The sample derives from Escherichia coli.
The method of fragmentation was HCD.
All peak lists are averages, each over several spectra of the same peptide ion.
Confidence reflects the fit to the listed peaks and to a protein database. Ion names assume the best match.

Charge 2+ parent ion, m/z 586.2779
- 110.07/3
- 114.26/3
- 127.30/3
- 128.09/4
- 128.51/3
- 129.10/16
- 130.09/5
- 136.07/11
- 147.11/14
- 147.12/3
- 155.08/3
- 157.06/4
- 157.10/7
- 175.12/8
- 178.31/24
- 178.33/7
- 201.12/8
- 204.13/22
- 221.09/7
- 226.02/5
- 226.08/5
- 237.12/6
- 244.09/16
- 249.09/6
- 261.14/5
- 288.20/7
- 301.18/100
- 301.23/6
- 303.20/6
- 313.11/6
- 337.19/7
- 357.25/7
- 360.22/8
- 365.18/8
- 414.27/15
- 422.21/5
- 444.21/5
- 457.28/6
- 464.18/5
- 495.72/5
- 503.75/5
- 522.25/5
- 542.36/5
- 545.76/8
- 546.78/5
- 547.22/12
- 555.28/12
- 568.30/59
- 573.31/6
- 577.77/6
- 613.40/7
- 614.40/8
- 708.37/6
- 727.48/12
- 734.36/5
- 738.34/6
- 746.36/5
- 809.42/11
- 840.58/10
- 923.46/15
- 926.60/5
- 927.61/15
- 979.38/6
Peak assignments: 129.10 is y1-H2O, 130.09 is y1-NH3, 136.07 is imm(Y), 147.11 is y1, 204.13 is y2, 221.09 is a2, 249.09 is b2, 301.18 is y3, 414.27 is y4, 464.18 is b4, 503.75 is y9-H2O++, 577.77 is precursor-NH3++, 708.37 is y6, 809.42 is y7, 923.46 is y8
Candidates, best first: {"M(ox)TNTYMLPGK": 0.99}
Modifications: oxidation on M1
Intensity explained: 39%
Backbone bonds with an ion: 7 of 9
Stretches of unproven order: M1-T2, Y5-M6